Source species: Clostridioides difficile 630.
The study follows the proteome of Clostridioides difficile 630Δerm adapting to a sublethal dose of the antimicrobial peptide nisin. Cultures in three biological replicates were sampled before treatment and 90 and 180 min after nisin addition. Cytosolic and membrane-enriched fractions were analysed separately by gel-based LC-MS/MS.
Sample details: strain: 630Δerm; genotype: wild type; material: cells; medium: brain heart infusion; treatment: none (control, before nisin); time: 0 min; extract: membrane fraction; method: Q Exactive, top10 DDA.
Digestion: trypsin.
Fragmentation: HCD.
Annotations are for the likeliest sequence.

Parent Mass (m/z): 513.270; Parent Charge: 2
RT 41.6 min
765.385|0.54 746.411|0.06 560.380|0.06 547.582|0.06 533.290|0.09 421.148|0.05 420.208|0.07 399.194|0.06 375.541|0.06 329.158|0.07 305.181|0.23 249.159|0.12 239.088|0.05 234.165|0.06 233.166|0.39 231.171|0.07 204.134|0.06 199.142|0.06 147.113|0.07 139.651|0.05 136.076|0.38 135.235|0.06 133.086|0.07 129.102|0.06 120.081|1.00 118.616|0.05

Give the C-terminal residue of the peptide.
Lysine, i.e. K.

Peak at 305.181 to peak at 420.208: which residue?
The gap amounts to 115.027; the matching residue is aspartate (D) at residue mass 115.027.

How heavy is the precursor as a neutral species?
The m/z less the proton mass (1.00728), all multiplied by 2, is 1024.525 Da.

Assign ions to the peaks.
{"120.08": "Imm-F", "129.10": "y1-H2O", "147.11": "y1", "204.13": "y2", "233.17": "a2", "305.18": "y3", "420.21": "y4", "533.29": "y5", "765.39": "y7"}

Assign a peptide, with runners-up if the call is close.
FLTMLDTGK
Chance of being right: 99%
Not ruled out: none